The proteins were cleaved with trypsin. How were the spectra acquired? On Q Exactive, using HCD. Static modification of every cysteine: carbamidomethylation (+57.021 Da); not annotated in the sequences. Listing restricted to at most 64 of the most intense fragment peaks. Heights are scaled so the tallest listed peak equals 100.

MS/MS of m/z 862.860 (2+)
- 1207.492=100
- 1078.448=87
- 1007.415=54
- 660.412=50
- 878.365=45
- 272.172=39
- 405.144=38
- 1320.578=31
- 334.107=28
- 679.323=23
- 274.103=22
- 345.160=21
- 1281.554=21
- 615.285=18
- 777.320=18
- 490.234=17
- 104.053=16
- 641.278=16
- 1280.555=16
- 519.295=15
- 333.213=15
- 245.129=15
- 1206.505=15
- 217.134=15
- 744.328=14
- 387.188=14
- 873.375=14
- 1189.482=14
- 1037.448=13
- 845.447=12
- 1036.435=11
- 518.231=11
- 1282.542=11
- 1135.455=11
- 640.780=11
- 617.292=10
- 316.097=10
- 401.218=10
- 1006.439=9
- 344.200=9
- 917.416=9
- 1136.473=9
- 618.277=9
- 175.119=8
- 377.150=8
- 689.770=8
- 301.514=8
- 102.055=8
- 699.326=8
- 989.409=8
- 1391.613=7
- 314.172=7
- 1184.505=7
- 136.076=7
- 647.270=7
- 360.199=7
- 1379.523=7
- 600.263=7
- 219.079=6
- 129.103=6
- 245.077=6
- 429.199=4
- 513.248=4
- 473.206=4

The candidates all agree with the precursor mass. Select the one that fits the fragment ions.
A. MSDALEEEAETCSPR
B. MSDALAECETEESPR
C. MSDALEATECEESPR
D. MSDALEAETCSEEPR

MSDALEAETCSEEPR, choice D. Matched b and y ions stand at 12 for A, 12 for B, 14 for C and 16 for D.

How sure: 99%
Marked peaks:
* 175.119 = y1 +R
* 272.172 = y2 +P
* 401.218 = y3 +E
* 617.292 = y5 +SE
* 777.320 = y6 +C
* 878.365 = y7 +T
* 1007.415 = y8 +E
* 1078.448 = y9 +A
* 1207.492 = y10 +E
* 1320.578 = y11 +L
* 1391.613 = y12 +A
* 219.079 = b2 +MS
* 334.107 = b3 +D
* 405.144 = b4 +A
* 518.231 = b5 +L
* 647.270 = b6 +E
* 600.263 = y5-NH3
* 989.409 = y8-H2O
* 1189.482 = y10-H2O
* 316.097 = b3-H2O
* 377.150 = a4
* 490.234 = a5
* 274.103 = internal SDA
* 314.172 = internal ALE
* 387.188 = internal SDAL
* 429.199 = internal DALE
* 102.055 = imm E
* 104.053 = imm M